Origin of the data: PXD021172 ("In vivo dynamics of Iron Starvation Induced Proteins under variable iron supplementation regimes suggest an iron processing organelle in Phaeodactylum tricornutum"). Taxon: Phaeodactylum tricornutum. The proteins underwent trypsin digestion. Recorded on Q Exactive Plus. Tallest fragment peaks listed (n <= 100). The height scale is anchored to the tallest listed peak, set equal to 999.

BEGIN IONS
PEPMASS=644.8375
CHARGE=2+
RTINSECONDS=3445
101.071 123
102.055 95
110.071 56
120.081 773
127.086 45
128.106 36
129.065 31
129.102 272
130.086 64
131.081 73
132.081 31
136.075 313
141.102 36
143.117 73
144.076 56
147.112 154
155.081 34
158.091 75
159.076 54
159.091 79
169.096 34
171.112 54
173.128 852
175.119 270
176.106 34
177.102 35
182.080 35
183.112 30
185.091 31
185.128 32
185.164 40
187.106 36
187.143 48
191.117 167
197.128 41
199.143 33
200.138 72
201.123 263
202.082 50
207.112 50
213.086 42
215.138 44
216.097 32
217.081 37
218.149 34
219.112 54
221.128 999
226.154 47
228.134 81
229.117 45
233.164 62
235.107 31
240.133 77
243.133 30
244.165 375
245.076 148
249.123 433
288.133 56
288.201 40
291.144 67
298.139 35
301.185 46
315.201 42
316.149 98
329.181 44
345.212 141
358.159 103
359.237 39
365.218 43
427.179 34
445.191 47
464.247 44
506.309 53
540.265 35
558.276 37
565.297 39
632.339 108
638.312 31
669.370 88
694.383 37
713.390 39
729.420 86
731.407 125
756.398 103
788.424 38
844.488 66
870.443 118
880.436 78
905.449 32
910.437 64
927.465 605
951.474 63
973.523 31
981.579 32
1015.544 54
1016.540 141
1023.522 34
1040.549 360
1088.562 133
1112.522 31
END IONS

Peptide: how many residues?
Length: 11 residues.

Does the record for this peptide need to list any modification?
No, there is none to report.

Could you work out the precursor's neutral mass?
Multiplying (m/z − 1.00728) by 2 gives a neutral mass of 1287.660 Da.

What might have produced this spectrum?
TFIGNSYFALR
Confidence in the match: 99%
Also possible: none

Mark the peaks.
120.081 → imm. F
136.075 → imm. Y
143.117 → internal IG-CO
158.091 → y1-NH3
171.112 → internal IG
175.119 → y1
185.128 → internal AL
191.117 → internal FA-CO
202.082 → internal NS
219.112 → internal FA
221.128 → a2
249.123 → b2
288.201 → y2
359.237 → y3
506.309 → y4
669.370 → y5
756.398 → y6
870.443 → y7
910.437 → y8-NH3
927.465 → y8
1023.522 → y9-NH3
1040.549 → y9

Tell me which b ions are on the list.
b2.

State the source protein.
Ammonium transporter (PTTT1_LOCUS10125, A0A8J9X082), residues 60 to 70.

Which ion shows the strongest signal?
m/z: 221.128 | Ion: a2 | Description: the first 2 residues (TF), charge 1+, minus CO

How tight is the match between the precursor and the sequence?
Calculation gives m/z 644.8379, hence an error of -0.6 ppm.